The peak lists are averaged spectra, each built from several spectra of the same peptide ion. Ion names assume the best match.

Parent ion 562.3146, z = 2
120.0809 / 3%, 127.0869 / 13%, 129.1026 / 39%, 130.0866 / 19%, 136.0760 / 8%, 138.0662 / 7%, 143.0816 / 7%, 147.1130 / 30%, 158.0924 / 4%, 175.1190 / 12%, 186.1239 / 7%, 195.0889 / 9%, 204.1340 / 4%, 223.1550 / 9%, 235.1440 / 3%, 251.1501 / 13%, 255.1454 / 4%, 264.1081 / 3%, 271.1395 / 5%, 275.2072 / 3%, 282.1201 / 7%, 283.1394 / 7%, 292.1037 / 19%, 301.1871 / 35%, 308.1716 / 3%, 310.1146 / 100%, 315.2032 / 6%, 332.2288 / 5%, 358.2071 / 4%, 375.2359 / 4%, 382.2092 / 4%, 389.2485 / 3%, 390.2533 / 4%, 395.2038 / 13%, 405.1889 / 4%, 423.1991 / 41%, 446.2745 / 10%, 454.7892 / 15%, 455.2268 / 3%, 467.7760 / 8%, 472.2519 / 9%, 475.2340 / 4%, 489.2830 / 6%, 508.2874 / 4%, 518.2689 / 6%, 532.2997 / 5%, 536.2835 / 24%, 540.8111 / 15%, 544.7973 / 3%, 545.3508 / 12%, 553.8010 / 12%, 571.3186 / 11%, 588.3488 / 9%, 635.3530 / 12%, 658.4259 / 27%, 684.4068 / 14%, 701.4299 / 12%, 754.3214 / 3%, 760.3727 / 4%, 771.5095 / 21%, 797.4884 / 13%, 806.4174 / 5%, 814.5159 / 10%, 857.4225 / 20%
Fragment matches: 310.1146 b_3 | 423.1991 b_4 | 129.1026 y_1-H2O | 301.1871 y_2-NH3 | 147.1130 y_1 | 536.2835 b_5 | 130.0866 y_1-NH3 | 292.1037 b_3-H2O | 684.4068 y_6-NH3 | 395.2038 a_4 | 797.4884 y_7-NH3 | 251.1501 HL internal | 701.4299 y_6 | 635.3530 b_6 | 553.8010 precursor-NH3++ | 571.3186 y_5-NH3 | 814.5159 y_7 | 195.0889 GH internal | 588.3488 y_5 | 223.1550 HL-CO internal | 472.2519 y_4-NH3 | 467.7760 y_8-NH3++ | 282.1201 a_3 | 518.2689 b_5-H2O | 489.2830 y_4 | 271.1395 VNG internal | 806.4174 b_8 | 358.2071 y_3-NH3 | 375.2359 y_3 | 508.2874 a_5 | 405.1889 b_4-H2O | 308.1716 GHL internal
Peptide matches:
#1 DGHLIVNGK[+43.0058]K [near certain]
PTMs: carbamylation on K9; Formula: C48H82N16O15; Order taken from the database: D1-H3

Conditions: Sampled organism(s): Escherichia coli. Fragmentation used: HCD.